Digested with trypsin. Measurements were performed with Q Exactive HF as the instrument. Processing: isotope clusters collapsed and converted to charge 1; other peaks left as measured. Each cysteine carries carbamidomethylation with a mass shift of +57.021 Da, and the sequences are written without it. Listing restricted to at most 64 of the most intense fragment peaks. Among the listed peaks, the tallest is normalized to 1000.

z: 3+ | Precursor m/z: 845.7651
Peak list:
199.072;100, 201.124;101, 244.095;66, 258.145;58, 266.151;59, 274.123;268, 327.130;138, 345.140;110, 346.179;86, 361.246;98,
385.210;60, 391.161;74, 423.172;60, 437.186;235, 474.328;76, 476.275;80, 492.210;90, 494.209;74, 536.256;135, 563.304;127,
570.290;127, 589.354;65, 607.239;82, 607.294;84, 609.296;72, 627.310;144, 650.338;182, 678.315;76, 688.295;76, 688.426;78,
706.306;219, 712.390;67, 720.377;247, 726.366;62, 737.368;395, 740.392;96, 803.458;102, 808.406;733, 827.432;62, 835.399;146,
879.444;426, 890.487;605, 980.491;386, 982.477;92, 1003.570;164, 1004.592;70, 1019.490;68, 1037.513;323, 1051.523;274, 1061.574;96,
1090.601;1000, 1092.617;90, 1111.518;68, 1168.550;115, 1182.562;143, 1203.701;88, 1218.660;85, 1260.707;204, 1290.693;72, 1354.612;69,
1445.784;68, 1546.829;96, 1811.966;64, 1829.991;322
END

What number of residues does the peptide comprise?
24 residues.

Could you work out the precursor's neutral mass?
Evaluating 3 × (m/z − 1.00728) gives 2534.273 Da.

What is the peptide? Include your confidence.
DTQFDVPSVTGQGISISDVDLTLK (prob. 99%)

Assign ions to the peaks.
  199.07 b2-H2O
  258.15 int VTG
  327.13 b3-H2O
  345.14 b3
  361.25 y3
  385.21 int PSVT
  391.16 int QFD
  474.33 y4
  492.21 b4
  570.29 int PSVTGQ
  589.35 y5
  607.24 b5
  678.32 a6
  688.30 b6-H2O
  688.43 y6
  706.31 b6
  803.46 y7
  890.49 y8
  1003.57 y9
  1090.60 y10
  1203.70 y11
  1260.71 y12
  1445.78 y14
  1546.83 y15
  1811.97 y18-H2O
  1829.99 y18

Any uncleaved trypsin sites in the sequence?
There are none.

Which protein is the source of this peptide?
AHNAK nucleoprotein (ahnak, F1QZ50), residues 510 to 533.

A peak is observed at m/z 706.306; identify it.
The identity of the m/z 706.306 peak is b6: the first 6 residues (DTQFDV), charge 1+.

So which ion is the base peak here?
Peak m/z 1090.601 -> y10: the last 10 residues (SISDVDLTLK), charge 1+.